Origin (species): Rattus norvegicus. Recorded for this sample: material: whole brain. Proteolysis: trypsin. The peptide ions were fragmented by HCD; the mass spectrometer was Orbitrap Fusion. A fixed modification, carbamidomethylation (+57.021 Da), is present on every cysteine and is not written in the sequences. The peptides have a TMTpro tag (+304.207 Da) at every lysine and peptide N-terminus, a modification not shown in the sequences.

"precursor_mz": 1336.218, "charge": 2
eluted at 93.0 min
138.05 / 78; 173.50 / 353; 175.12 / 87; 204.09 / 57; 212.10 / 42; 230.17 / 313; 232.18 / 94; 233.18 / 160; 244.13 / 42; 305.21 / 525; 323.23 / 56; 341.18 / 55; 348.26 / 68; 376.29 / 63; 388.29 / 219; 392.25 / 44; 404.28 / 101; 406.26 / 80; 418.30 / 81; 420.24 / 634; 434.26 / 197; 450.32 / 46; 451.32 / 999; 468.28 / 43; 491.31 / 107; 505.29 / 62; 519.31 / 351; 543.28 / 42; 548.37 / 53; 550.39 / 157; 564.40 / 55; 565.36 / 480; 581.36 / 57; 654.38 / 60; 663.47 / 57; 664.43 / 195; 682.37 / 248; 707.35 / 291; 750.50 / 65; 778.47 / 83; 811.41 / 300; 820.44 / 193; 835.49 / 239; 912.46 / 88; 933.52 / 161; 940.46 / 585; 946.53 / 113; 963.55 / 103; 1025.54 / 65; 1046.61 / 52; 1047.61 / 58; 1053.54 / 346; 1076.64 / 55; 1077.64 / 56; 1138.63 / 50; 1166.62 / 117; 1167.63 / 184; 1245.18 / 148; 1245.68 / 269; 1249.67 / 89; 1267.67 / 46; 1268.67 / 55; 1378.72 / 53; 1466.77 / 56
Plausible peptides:
1. DVYEELLTQAEIQGNVNK - secure, 99%
Chemical formula: C105[13C]14H193N25[15N]4O39
Calculated mass: 2670.4362 Da
Intensity explained: 60%
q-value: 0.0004
Organism: Rattus norvegicus
Measured neutral mass: 2670.421 Da
Stretches of unproven order: Q9-A10
Interpreted peaks: tag ion (305.21), a1 (392.25), b1 (420.24), y1 (451.32), a2 (491.31), b2 (519.31), y2 (565.36), a3 (654.38), y3 (664.43), b3 (682.37), y4 (778.47), b4 (811.41), y5 (835.49), a5 (912.46), b5 (940.46), y6-NH3 (946.53), y6 (963.55), a6 (1025.54), b6 (1053.54), y7 (1076.64), y7+i (1077.64), a7 (1138.63), b7 (1166.62), b8-H2O (1249.67), b8 (1267.67), b8+i (1268.67), b9-NH3 (1378.72), b10 (1466.77)